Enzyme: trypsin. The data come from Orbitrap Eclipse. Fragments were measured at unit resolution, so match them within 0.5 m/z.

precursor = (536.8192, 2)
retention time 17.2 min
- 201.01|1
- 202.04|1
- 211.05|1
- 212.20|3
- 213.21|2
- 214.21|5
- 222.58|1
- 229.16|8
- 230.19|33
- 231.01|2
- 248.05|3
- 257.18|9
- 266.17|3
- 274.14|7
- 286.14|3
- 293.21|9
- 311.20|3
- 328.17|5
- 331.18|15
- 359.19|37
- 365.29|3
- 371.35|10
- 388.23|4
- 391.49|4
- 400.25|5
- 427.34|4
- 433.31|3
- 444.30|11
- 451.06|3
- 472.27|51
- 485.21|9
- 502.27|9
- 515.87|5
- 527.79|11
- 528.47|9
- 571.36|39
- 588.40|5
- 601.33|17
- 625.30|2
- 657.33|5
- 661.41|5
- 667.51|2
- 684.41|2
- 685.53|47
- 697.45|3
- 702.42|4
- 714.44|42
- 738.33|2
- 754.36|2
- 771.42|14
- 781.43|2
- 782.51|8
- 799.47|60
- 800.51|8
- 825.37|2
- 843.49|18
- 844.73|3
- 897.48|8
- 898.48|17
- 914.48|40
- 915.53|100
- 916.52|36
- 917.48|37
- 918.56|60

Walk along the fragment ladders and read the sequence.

The 2+ precursor ion, m/z 536.8192, has neutral mass 1071.624 Da.

Starting from water plus a proton (19.018), the y series reads from the C-terminus:
y2 274.14: +255.12 = a gap, perhaps R + V
y3 388.23: +114.09 = N
y4 502.27: +114.04 = N
y5 601.33: +99.06 = V
y6 714.44: +113.11 = L/I
Mass difference, last y ion to MH+: 358.19 = E with the terminal +229.16

Reading the b ions from the N-terminus, with a proton (1.007) as the start:
b1 359.19: +358.18 = E with the terminal +229.16
b2 472.27: +113.08 = L/I
b3 571.36: +99.09 = V
b4 685.53: +114.17 = N
b5 799.47: +113.94 = N
b6 898.48: +99.01 = V
Step from the last b ion to MH+ less water: 156.14 = R

The assignment is (tmt)-EIVNNVR, and calculation gives its mass as 1071.624 Da. Caveat: nothing in these steps tells L from I.

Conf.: 0.99
Assigned peaks: y(2) (274.14) | y(3) (388.23) | y(4) (502.27) | y(5) (601.33) | y(6) (714.44) | b(1) (359.19) | b(2) (472.27) | b(3) (571.36) | b(4) (685.53) | b(5) (799.47) | b(6) (898.48) | y(2)-NH3 (257.18) | y(4)-NH3 (485.21) | y(6)-NH3 (697.45) | b(5)-H2O (781.43) | b(5)-NH3 (782.51) | a(1) (331.18) | a(2) (444.30) | a(5) (771.42) | p-H2O²⁺ (527.79) | b(5)+i (800.51)